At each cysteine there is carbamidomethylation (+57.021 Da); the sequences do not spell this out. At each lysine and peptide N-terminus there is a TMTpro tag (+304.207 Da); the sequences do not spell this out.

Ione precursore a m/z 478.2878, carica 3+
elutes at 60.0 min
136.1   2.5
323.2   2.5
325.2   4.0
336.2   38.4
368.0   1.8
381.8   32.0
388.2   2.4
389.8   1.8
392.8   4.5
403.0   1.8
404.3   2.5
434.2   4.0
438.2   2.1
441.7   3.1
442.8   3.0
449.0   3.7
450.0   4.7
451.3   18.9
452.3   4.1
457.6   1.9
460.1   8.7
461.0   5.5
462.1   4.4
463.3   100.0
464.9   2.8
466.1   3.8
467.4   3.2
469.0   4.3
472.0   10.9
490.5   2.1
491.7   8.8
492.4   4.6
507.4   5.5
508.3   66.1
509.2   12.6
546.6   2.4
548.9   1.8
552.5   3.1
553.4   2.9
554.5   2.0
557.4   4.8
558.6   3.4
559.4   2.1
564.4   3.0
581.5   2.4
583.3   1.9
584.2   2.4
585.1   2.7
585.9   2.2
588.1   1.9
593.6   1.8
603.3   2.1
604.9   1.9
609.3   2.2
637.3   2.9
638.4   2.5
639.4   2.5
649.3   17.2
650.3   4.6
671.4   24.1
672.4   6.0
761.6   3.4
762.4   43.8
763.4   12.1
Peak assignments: 451.3 (y1 +K); 508.3 (y2 +G); 671.4 (y3 +Y); 336.2 (y3++); 392.8 (y4++ +L); 649.3 (b3 +LCA); 762.4 (b4 +L); 381.8 (b4++); 463.3 (b5++ +Y); 491.7 (b6++ +G); 136.1 (imm(Y)); 452.3 (y1 isotope); 509.2 (y2 isotope); 650.3 (b3 isotope); 672.4 (y3 isotope); 763.4 (b4 isotope)
Proposed peptide: LCALYGK (probable, 95%)
Mods: only the fixed ones; Precursor mass error: +0.7 ppm; Matched intensity: 72%; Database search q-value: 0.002; Organism: Homo sapiens; Measured neutral mass: 1431.842 Da

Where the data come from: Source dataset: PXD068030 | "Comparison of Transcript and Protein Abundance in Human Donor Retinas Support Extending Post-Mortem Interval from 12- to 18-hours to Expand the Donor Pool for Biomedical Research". Species of origin: Homo sapiens. Sample conditions: material: retina (macular punch inferior to fovea); mixed in multiplex: post-mortem interval 12 h and 18 h, 7 donors; fraction: high pH fraction 35% acetonitrile. Enzyme used for proteolysis: trypsin. MS instrument: Orbitrap Eclipse | fragmentation: CID. Expect fragment mass errors of up to 0.5 m/z.